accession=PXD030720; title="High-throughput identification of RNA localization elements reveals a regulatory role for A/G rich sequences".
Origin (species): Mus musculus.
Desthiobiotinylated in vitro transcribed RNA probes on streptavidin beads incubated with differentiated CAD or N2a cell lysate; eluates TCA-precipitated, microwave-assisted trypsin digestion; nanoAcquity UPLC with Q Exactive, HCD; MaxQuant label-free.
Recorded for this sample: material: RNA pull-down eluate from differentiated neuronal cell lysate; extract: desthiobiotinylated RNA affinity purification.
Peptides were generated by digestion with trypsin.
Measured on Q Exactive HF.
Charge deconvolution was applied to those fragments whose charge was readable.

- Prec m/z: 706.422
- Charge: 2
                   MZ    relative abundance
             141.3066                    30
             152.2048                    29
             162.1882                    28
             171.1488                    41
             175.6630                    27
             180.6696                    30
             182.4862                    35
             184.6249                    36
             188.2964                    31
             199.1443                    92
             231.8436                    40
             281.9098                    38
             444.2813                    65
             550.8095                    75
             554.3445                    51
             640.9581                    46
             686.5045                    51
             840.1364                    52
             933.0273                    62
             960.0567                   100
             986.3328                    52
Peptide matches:
- VVELTQGLRQLR 60%
- other 40%
Precursor neutral mass: 1410.829 Da
Assigned peaks: 171.15 a2+ | 199.14 b2+